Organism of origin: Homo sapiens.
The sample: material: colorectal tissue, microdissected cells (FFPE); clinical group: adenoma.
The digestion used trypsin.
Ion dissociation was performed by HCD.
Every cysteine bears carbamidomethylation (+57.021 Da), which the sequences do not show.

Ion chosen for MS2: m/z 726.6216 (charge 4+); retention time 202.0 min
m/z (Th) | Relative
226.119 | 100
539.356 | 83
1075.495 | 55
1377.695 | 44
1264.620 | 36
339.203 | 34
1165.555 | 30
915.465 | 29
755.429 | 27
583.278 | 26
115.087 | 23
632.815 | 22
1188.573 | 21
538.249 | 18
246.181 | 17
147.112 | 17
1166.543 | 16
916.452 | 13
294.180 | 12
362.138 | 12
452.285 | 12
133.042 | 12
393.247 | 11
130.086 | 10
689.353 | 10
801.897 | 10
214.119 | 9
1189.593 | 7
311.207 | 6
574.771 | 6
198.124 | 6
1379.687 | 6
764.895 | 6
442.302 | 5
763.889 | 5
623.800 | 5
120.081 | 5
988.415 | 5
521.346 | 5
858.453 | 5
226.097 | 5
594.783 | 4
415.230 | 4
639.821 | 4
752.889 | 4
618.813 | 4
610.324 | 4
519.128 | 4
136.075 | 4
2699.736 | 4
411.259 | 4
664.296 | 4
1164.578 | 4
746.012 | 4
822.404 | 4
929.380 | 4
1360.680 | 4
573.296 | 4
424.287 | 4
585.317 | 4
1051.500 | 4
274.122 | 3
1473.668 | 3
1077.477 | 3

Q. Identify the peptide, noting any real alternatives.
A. VNGEVSHVDIDVLPQIICCSEPPVVK
Confidence in the match: 99%
Alternative assignments: none close

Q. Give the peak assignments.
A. y1-NH3 130.086, immonium C(cam) 133.042, y1 147.112, internal-PQ-CO 198.124, b2 214.119, internal-PQ 226.119, y2 246.181, internal-IC 274.122, internal-PPV 294.180, internal-LPQ 339.203, internal-PPVV 393.247, y4 442.302, internal-LPQI 452.285, y9++ 538.249, y5 539.356, b11-NH3++ 574.771, b11++ 583.278, y10++ 594.783, b12-H2O++ 623.800, b12++ 632.815, b13++ 689.353, y7 755.429, y13++ 763.889, b8 822.404, b16++ 858.453, y8 915.465, y9 1075.495, b11 1165.555, y10 1188.573, b12 1264.620, b13-NH3 1360.680, b13 1377.695

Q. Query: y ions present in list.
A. y1, y2, y4, y5, y7, y8, y9, y10 and y13.

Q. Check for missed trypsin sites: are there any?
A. Zero missed sites.

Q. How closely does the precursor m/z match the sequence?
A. We calculate m/z 726.6215, so the error is +0.1 ppm.

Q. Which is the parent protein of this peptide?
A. Band 4.1-like protein 2 (EPB41L2, O43491), residues 849 to 874.